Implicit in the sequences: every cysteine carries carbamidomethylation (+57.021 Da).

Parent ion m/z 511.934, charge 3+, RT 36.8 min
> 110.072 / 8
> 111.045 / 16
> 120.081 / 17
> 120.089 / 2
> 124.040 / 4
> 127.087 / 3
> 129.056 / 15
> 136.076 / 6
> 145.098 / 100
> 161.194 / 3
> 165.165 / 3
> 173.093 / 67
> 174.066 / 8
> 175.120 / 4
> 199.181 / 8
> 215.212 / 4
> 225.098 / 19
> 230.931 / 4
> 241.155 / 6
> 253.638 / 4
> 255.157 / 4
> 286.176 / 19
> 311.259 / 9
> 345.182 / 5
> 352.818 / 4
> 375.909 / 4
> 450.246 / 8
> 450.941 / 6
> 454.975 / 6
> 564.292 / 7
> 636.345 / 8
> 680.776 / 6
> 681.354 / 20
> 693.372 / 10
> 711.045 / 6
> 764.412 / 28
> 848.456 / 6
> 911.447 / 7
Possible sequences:
  TALLSHM[+15.9949]AGSVQFR [confident]
Chemical formula: C66H108N20O20S; Protein match: Gamma-tubulin complex component 6 (TUBGCP6, Q96RT7); Location: 1651-1664; Organism: Homo sapiens; Neutral mass: 1532.780 Da
Explained peaks:
ion	m/z
y1	175.120
y3	450.246
y5	636.345
y6	693.372
y7	764.412
y8	911.447
y12^2	681.354
b2	173.093
b3	286.176
a2	145.098
internal SH	225.098
H immonium	110.072
F immonium	120.081

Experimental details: Biological source: Homo sapiens. Protease used: trypsin. Precursor fragmentation: HCD.